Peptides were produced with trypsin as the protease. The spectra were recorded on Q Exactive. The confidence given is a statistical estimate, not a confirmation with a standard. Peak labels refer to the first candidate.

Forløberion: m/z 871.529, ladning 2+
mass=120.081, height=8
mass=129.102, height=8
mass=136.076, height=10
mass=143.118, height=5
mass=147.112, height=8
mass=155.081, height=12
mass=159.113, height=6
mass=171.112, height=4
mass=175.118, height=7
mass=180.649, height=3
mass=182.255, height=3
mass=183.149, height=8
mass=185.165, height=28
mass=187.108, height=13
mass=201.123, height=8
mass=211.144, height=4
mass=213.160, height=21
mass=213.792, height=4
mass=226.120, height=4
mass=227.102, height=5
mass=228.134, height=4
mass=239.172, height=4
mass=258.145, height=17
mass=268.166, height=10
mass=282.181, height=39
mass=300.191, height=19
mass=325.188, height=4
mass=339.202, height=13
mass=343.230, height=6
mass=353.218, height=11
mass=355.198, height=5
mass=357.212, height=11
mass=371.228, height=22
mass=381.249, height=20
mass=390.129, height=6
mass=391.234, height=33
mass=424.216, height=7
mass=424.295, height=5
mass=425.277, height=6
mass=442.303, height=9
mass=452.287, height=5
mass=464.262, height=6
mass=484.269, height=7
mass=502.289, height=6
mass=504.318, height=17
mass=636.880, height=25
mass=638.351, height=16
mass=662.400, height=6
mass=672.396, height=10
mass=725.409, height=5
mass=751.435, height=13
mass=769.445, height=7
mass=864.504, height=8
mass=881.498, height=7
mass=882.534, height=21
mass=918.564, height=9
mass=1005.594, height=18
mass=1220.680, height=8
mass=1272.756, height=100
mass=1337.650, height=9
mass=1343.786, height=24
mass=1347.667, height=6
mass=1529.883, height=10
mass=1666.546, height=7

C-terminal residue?
Residue: lysine (K).

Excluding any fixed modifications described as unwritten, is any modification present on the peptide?
No modifications to list.

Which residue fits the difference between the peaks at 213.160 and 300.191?
The observed gap, 87.031, agrees with the residue mass of serine (S), 87.032.

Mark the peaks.
120.081	imm(F)
129.102	y1-18
143.118	int VA-28
147.112	y1
155.081	int PG
159.113	int SV-28
171.112	int VA
183.149	int LP-28
185.165	a2
187.108	int SV
201.123	int LS
211.144	int LP
213.160	b2
226.120	int APG
258.145	int SVA
268.166	int VAP
282.181	b3-18
300.191	b3
325.188	int VAPG
339.202	int APGL
355.198	int SVAP
371.228	int LSVA
381.249	b4-18
391.234	y3
425.277	int TILP
452.287	b5-18
504.318	y4
636.880	y12^2
672.396	y13^2
918.564	y8
1005.594	y9
1272.756	y12
1343.786	y13
1529.883	y15

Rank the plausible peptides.
VLSVAPGLSSLTILPFK - confident

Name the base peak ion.
At m/z 1272.756: y12, corresponding to the last 12 residues (PGLSSLTILPFK), charge 1+.

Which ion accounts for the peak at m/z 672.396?
Peak at m/z 672.396, assigned y13^2: the last 13 residues (APGLSSLTILPFK), charge 2+.

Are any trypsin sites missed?
None were missed.